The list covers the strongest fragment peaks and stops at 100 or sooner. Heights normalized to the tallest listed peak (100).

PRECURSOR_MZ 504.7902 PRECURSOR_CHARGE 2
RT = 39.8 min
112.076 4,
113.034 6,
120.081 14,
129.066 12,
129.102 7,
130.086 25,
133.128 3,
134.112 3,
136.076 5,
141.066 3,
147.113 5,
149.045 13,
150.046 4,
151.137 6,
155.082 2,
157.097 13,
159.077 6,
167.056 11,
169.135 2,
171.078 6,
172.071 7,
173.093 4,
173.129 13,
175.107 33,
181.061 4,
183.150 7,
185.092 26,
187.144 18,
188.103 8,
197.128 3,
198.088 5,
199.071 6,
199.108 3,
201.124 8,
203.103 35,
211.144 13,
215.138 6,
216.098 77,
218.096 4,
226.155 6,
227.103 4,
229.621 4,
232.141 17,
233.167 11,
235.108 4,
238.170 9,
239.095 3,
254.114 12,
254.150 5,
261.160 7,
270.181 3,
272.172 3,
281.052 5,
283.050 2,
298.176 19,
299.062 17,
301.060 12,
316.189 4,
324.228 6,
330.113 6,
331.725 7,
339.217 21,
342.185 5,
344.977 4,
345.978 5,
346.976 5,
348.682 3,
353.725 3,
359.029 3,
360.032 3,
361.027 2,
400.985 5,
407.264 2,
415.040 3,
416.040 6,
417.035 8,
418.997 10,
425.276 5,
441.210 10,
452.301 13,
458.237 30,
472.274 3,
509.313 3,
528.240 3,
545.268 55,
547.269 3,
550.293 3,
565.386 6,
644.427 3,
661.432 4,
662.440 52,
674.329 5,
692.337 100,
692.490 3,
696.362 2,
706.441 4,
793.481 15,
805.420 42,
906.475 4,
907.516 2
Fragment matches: 133.128 [y1-H2O]; 134.112 [y1-NH3]; 151.137 [y1]; 188.103 [a2]; 198.088 [b2-H2O]; 199.071 [b2-NH3]; 216.098 [b2]; 238.170 [y2]; 324.228 [PII internal]; 330.113 [b3-NH3]; 331.725 [y6++]; 339.217 [y3]; 342.185 [MPI internal]; 425.276 [PIIT internal]; 452.301 [y4]; 565.386 [y5]; 644.427 [y6-H2O]; 662.440 [y6]; 793.481 [y7]; 907.516 [y8]
Peptide call: TNMPIITSK(+4)
Chance of being right: 0.99
Modified residues: a SILAC label on K9 | Precursor mass error: +3.5 ppm | Bond coverage: 8 of 8 | Protein's organism: Homo sapiens | Stretches of unproven order: none

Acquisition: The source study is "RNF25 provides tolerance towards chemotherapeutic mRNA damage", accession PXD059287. Organism(s): Homo sapiens. Sample details: strain: HAP1; material: cells; dose: 5 µM; time: 4 hours; extract: diGly (ubiquitin remnant) peptide enrichment. Peptides were produced with trypsin as the protease. Acquisition: HCD on Q Exactive Plus.